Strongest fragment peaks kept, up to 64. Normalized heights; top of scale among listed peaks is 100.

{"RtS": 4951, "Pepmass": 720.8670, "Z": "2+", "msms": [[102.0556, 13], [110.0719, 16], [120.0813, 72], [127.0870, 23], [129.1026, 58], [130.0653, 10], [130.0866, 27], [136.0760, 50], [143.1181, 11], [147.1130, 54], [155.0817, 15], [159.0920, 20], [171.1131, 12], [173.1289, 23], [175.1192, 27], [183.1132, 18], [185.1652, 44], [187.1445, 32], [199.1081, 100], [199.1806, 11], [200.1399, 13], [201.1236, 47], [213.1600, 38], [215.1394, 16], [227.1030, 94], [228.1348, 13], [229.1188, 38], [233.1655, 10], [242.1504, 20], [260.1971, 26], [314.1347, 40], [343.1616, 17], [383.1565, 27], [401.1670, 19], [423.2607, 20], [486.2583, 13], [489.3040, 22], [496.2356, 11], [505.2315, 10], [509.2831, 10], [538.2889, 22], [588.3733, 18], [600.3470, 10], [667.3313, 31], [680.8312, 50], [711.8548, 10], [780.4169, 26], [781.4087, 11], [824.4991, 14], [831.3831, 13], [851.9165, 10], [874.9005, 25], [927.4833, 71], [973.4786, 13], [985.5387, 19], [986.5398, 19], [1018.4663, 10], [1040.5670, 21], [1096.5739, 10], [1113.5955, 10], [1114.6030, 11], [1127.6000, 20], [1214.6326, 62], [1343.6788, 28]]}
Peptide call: PESSIFIEDYLK (prob. 99%)
Mods: none
Chemical formula: C67H101N13O22
Calculated monoisotopic mass: 1439.7184 Da
Precursor mass error: +0.7 ppm
Intensity explained: 60%
Protein: Apolipoprotein L2 (APOL2, Q9BQE5)
Position in protein: 3-14
Protein's organism: Homo sapiens
Observed mass: 1439.719 Da
Order not fixed by the main ion series: none
Identified fragments: 102.0556: imm. E, 120.0813: imm. F, 129.1026: y1-H2O, 130.0866: y1-NH3, 136.0760: imm. Y, 147.1130: y1, 173.1289: SI-CO internal, 183.1132: SI-H2O internal, 199.1081: a2, 201.1236: SI internal, 227.1030: b2, 260.1971: y2, 314.1347: b3, 383.1565: b4-H2O, 401.1670: b4, 423.2607: y3, 496.2356: b5-H2O, 505.2315: FIED internal, 538.2889: y4, 667.3313: y5, 780.4169: y6, 927.4833: y7, 1018.4663: b9, 1040.5670: y8, 1127.6000: y9, 1214.6326: y10, 1343.6788: y11

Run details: The sample originates from Homo sapiens. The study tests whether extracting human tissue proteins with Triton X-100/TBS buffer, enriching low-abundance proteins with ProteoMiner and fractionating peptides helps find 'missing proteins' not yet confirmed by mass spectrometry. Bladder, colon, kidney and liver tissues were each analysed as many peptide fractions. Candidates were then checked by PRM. Experimental condition: material: bladder tissue; method: LC-MS/MS, Q Exactive HF. Fragmented by HCD.